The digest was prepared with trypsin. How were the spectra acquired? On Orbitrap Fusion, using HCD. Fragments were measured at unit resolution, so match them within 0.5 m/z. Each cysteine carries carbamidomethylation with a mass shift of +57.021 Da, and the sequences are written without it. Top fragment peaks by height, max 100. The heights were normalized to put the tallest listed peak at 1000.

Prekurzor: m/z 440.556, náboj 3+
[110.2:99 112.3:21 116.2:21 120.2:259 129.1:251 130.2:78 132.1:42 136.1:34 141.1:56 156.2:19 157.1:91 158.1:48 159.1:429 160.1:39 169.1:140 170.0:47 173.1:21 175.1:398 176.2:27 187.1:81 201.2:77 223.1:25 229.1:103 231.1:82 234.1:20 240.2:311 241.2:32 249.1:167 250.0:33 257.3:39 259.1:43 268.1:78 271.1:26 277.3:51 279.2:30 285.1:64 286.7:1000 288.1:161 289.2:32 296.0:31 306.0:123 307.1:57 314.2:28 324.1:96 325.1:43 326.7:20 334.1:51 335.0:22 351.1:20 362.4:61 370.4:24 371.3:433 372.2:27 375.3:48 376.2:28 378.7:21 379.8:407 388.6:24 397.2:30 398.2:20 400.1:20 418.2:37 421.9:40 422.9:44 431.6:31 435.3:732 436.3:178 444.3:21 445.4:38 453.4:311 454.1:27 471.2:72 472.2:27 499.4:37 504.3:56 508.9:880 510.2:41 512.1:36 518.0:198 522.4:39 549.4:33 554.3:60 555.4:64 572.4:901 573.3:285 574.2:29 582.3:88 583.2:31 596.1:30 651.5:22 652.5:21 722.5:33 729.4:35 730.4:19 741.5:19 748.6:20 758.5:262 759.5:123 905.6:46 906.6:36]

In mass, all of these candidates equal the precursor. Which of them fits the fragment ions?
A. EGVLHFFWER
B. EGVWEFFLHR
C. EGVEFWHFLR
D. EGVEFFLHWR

C.

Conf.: 99%
Explained peaks: 175.1 y1+; 288.1 y2+; 435.3 y3+; 572.4 y4+; 286.7 y4++; 758.5 y5+; 379.8 y5++; 453.4 y6++; 518.0 y7++; 187.1 b2+; 157.1 y1-H2O+; 555.4 y4-NH3+; 508.9 y7-H2O++; 169.1 b2-H2O+; 268.1 b3-H2O+; 397.2 b4-H2O+; 110.2 Imm-H; 120.2 Imm-F; 159.1 Imm-W; 436.3 y3+ isotope; 759.5 y5+ isotope